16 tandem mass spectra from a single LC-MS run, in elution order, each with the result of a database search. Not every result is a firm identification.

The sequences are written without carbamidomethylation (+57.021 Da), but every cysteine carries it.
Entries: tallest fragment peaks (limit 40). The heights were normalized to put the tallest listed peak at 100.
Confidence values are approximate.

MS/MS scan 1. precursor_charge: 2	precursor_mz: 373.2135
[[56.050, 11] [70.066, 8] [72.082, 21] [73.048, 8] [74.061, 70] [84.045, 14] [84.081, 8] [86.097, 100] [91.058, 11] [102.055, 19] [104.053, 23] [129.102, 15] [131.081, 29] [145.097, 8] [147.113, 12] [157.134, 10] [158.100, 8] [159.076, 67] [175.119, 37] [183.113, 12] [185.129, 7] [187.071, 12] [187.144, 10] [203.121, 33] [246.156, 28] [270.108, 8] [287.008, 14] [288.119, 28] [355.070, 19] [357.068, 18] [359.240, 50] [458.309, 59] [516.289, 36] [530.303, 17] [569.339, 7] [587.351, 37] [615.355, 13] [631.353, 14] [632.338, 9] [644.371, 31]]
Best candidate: no peptide assigned

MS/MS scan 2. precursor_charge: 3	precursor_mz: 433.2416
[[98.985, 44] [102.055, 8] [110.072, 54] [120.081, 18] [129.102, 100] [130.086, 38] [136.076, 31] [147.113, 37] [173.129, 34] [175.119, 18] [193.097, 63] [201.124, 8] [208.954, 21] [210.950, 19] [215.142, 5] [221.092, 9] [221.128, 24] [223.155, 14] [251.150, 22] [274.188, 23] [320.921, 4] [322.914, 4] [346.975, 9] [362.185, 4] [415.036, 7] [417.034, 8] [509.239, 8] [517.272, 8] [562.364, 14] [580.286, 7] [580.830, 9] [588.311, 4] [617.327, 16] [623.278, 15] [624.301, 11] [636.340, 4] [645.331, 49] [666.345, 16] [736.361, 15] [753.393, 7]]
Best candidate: HLEENIK(+14.02)SSVK (0.85)
Marked peaks: y1 at 147.113 | y10++ at 580.830 | b2 at 251.150 | b4 at 509.239 | b5 at 623.278 | b6 at 736.361 | y1-H2O at 129.102 | y1-NH3 at 130.086 | b3-H2O at 362.185 | a2 at 223.155 | Imm-E at 102.055 | Imm-H at 110.072

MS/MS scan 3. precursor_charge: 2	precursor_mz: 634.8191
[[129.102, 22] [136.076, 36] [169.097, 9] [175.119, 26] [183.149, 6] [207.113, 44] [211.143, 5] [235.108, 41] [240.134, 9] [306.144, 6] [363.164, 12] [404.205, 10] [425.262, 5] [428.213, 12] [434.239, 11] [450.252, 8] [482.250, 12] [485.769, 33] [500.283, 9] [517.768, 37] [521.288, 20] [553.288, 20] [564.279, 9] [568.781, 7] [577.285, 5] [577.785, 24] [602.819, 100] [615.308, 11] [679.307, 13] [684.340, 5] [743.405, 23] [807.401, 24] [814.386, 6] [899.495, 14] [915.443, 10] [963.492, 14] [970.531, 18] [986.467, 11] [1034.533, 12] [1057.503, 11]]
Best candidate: unassigned

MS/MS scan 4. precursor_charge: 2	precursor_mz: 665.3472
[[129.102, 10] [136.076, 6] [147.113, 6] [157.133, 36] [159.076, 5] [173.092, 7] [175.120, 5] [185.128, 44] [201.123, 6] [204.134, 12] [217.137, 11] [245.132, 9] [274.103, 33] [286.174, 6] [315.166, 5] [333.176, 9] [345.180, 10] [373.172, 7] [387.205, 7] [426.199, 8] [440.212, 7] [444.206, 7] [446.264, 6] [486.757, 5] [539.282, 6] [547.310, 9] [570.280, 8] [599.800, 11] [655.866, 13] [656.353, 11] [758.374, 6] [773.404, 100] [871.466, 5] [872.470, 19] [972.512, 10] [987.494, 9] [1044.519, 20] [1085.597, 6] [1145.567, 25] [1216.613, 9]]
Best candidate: unidentified

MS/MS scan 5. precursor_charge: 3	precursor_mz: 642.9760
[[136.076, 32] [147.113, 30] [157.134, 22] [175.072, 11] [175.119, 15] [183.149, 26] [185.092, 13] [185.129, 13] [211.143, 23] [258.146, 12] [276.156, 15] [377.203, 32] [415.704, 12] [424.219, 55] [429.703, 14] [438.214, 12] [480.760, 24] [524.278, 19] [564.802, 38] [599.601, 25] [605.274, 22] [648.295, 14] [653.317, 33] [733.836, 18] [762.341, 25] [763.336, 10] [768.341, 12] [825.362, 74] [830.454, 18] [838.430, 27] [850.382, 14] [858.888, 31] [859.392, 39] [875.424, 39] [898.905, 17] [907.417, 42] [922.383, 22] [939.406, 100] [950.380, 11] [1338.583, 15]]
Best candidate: no confident match

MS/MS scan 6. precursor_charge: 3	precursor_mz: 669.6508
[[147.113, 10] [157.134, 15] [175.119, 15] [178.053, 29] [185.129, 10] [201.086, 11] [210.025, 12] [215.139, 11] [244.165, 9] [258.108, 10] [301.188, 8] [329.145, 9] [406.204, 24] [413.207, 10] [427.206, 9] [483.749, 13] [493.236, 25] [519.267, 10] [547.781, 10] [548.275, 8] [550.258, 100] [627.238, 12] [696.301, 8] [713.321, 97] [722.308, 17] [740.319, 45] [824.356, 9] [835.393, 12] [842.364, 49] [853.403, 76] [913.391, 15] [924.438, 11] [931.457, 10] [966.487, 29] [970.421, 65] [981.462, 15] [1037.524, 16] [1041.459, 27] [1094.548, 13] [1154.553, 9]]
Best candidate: unassigned

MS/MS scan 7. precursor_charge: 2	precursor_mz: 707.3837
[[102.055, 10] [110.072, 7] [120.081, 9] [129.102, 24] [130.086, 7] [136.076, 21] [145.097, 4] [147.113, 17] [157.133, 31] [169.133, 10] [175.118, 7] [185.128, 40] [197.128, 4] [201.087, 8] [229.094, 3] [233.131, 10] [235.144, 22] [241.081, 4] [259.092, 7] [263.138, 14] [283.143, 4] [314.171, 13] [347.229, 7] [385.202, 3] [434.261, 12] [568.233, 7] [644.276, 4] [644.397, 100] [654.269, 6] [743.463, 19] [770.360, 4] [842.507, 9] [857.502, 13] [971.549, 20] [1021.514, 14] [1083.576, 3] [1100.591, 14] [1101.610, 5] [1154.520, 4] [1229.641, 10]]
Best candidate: no reliable match

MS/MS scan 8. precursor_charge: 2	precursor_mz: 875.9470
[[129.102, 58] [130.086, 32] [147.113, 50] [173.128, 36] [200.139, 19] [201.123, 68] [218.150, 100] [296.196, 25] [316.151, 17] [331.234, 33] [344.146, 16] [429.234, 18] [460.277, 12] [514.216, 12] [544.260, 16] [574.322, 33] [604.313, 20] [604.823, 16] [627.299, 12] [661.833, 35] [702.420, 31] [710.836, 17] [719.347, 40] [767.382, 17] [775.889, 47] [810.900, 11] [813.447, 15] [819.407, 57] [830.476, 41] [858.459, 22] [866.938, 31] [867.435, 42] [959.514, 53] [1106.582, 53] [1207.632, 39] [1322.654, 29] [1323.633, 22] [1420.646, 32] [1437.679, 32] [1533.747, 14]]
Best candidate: unassigned

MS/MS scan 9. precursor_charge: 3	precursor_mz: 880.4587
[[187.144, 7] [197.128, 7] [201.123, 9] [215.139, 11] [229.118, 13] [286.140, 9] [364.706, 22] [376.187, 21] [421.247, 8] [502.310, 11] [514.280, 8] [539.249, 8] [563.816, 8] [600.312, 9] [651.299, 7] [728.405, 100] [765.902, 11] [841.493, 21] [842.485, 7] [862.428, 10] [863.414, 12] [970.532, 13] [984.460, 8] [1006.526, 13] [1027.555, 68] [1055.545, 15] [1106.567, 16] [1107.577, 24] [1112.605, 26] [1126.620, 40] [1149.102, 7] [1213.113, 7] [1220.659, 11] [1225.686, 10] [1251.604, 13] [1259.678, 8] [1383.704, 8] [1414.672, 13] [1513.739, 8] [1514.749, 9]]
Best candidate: none found

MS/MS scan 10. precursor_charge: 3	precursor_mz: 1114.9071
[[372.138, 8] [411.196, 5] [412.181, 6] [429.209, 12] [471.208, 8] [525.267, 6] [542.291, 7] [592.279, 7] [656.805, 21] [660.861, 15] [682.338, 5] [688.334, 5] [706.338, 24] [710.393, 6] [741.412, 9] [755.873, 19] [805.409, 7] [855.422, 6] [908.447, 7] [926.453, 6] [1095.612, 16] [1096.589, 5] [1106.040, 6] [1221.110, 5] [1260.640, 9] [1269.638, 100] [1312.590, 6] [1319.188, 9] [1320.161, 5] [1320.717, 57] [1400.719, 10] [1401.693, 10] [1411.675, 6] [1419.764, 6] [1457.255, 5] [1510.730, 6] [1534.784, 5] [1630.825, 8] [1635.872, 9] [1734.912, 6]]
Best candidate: TAANAIYVPPAQQGTIDLQSGILHAEEKDYK selected as M+1 (0.30); else TAANAIYVPPAQQGTIDIQSGILHAEEKDYK selected as M+1 (0.30)
Marked peaks under the best match: y5 at 682.338 | y14 at 1630.825 | y22++ at 1221.110 | y23++ at 1269.638 | y24++ at 1319.188 | y25++ at 1400.719 | y26++ at 1457.255 | b5 at 429.209 | b6 at 542.291 | y23-H2O++ at 1260.640 | b5-H2O at 411.196 | b5-NH3 at 412.181 | b6-NH3 at 525.267 | b7-NH3 at 688.334

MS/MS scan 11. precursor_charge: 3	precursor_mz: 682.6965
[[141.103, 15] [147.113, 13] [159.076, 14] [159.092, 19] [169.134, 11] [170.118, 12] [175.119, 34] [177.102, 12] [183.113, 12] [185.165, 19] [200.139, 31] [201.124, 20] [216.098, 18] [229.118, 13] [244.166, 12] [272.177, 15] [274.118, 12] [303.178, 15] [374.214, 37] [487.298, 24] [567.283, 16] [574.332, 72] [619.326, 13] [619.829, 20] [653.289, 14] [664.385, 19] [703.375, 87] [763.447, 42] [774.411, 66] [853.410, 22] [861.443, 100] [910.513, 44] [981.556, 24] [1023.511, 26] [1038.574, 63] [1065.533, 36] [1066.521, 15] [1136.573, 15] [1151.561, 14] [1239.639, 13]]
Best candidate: not identified

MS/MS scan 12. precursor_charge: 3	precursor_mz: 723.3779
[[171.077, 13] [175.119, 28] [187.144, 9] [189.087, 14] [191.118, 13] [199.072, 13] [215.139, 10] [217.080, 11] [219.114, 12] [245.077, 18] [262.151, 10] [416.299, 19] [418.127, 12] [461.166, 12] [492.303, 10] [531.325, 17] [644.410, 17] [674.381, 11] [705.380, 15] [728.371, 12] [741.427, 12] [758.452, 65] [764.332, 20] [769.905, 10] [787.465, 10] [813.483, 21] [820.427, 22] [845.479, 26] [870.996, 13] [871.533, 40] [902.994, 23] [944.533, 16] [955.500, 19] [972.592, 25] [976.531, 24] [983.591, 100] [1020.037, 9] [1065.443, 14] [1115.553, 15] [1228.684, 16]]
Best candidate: unassigned

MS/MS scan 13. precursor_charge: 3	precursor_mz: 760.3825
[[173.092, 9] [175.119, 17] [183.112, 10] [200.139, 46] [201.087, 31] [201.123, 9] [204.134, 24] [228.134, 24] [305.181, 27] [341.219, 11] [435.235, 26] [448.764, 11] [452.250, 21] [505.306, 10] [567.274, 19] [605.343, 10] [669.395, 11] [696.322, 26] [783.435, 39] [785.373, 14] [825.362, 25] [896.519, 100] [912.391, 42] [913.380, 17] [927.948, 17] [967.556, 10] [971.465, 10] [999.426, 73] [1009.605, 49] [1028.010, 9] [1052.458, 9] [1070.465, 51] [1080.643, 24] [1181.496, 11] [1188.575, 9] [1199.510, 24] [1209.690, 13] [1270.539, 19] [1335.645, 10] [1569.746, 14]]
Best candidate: KLD(+14.02)GQLGGLLSEASAEEDFTGK (0.30); else K(+14.02)LDGQLGGLLSEASAEEDFTGK (0.05)
Marked peaks under the best match: y2 at 204.134 | y3 at 305.181 | y4 at 452.250 | y5 at 567.274 | y6 at 696.322 | y7 at 825.362 | y12 at 1270.539 | b6 at 669.395 | b8 at 783.435 | b9 at 896.519 | b9++ at 448.764 | b10 at 1009.605 | b10++ at 505.306 | int. EA-CO at 173.092 | int. LS-H2O at 183.112 | int. EA at 201.087 | int. LS at 201.123 | int. LGG at 228.134 | int. LGGL at 341.219

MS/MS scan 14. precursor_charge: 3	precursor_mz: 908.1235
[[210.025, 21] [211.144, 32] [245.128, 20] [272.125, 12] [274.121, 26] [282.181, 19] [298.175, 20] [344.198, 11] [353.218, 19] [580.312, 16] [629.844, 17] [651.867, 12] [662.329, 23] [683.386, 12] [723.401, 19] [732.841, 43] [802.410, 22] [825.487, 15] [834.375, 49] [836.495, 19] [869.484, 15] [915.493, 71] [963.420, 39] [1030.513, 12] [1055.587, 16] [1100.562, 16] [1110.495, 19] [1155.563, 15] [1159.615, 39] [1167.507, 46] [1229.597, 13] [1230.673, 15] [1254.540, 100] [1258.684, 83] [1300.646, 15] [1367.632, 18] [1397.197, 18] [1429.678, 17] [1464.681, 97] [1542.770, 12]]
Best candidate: not identified

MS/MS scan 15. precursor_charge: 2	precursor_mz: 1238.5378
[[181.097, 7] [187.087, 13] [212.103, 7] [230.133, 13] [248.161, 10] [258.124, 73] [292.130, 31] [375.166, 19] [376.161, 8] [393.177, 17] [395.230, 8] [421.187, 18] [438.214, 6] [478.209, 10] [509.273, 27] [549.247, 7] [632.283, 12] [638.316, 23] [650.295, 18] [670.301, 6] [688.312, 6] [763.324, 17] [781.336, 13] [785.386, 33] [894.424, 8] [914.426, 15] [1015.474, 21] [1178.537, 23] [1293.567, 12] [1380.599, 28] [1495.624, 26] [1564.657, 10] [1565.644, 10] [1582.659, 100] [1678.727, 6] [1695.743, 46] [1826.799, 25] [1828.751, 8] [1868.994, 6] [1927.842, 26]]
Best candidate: no reliable match

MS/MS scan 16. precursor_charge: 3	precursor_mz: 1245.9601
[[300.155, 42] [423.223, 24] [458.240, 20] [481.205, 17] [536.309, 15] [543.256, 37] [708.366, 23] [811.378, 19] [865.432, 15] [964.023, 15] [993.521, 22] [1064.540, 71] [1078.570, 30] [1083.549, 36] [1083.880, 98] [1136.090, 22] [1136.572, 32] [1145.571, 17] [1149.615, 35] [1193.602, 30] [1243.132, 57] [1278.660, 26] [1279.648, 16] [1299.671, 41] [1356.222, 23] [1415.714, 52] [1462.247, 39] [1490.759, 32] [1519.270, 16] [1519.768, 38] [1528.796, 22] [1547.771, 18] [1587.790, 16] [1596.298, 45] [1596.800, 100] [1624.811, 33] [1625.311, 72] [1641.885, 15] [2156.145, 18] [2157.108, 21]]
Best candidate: ALDWGPGGGPDLIVDDGGDATLLIHEGVKAEEIFEK selected as M+2 (0.99)
Marked peaks: y3 at 423.223 | y4 at 536.309 | y7 at 865.432 | y8 at 993.521 | y10 at 1149.615 | y11 at 1278.660 | y12 at 1415.714 | y12++ at 708.366 | y13 at 1528.796 | y14 at 1641.885 | y17++ at 964.023 | y20 at 2156.145 | y20++ at 1078.570 | y21++ at 1136.090 | y22++ at 1193.602 | y23++ at 1243.132 | y24++ at 1299.671 | y25++ at 1356.222 | y27++ at 1462.247 | y28++ at 1490.759 | y29++ at 1519.270 | y30++ at 1547.771 | y31++ at 1596.298 | y32++ at 1624.811 | y33+++ at 1145.571 | b3 at 300.155 | b5 at 543.256 | b9 at 811.378 | y31-NH3++ at 1587.790 | int. PGGGPD at 481.205 | y29++ isotope at 1519.768 | y31++ isotope at 1596.800 | y32++ isotope at 1625.311

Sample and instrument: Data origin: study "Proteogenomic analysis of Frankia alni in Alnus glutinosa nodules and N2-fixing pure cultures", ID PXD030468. Proteogenomic comparison of the nitrogen-fixing actinobacterium Frankia alni in symbiosis (Alnus glutinosa root nodules, 21 days after inoculation) with nitrogen-replete pure cultures grown on propionate and ammonium. Proteins were quantified by spectral counting to find those more or less abundant in nodules. Recorded for this sample: organism: Frankia alni; strain: ACN14a. Proteolysis: trypsin. Tandem mass spectra were obtained on Q Exactive HF.